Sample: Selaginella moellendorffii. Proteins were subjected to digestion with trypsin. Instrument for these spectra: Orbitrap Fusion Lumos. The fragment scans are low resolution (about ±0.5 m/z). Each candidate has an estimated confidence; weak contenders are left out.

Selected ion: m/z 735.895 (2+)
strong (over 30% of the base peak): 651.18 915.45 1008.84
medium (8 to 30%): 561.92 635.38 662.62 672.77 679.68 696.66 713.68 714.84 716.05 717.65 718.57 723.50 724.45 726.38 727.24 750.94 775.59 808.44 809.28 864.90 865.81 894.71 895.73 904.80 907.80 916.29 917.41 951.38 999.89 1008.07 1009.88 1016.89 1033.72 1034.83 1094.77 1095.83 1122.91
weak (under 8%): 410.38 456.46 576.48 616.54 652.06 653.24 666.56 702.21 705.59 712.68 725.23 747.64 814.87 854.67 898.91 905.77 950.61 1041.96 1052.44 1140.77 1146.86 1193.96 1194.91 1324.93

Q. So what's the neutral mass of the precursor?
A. It comes to 1469.775 Da, via (m/z − 1.00728) × 2.

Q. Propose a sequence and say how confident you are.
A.
- LGPGLEELMEALAK - confident, 98%

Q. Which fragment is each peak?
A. 775.59 = y7 | 1033.72 = y9 | 651.18 = y12²⁺ | 679.68 = y13²⁺ | 1140.77 = b11 | 1324.93 = b13 | 410.38 = a5 | 727.24 = prec-H2O²⁺ | 1034.83 = y9 13C

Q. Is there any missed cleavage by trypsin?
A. None.

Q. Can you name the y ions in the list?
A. y7, y9, y12 and y13.

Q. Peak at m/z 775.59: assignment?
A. It is y7 at m/z 775.59: the last 7 residues (LMEALAK), charge 1+.

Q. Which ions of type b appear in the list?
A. b11 and b13.